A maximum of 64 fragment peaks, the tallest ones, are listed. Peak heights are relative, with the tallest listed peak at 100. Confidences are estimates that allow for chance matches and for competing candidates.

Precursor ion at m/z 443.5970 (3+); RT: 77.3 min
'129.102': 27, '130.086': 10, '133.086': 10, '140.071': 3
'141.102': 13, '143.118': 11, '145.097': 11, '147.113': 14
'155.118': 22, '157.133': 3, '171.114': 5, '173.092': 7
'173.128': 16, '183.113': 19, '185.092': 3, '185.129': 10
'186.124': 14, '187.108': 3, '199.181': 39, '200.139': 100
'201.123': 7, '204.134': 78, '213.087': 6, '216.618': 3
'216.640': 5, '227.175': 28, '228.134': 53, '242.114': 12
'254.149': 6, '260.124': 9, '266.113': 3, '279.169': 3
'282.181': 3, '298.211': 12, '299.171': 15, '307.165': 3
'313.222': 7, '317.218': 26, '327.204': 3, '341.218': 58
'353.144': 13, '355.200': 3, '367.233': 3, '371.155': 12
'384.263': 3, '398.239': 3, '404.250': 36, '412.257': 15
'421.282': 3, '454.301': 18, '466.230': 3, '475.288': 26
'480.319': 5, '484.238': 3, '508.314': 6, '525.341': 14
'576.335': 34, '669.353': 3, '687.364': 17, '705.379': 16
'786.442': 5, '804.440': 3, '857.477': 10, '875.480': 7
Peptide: NILIAVETASLGK
Certainty: tentative, 50%
Alternative assignments: NILIAVETASIGK (tentative, 50%)
The I/L forms fit the peaks equally well.
Precursor neutral mass: 1327.769 Da
Fragment annotation (best match): y1-H2O = 129.102, y1-NH3 = 130.086, int(AV-CO) = 143.118, int(TA-CO) = 145.097, y1 = 147.113, int(IA-CO) = 157.133, int(AV) = 171.114, int(TA) = 173.092, int(SL-CO) = 173.128, int(SL-H2O) = 183.113, int(IA) = 185.129, y2-H2O = 186.124, y2-NH3 = 187.108, int(IL-CO) = 199.181, a2 = 200.139, int(SL) = 201.123, y2 = 204.134, int(IL) = 227.175, b2 = 228.134, int(TAS-H2O) = 242.114, int(TAS) = 260.124, int(LIA) = 298.211, a3 = 313.222, y3 = 317.218, b3 = 341.218, y4 = 404.250, b4 = 454.301, y5 = 475.288, b5-NH3 = 508.314, b5 = 525.341, y6 = 576.335, y7-H2O = 687.364, y7 = 705.379, y8-H2O = 786.442, y8 = 804.440, y9-H2O = 857.477, y9 = 875.480

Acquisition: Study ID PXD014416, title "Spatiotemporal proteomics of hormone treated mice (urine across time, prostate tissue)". This one is from Mus musculus. Conditions of this sample: material: prostate; treatment: untreated; time: 8 weeks. The proteins had been digested by trypsin. Spectra were acquired by HCD fragmentation; the instrument was Q Exactive.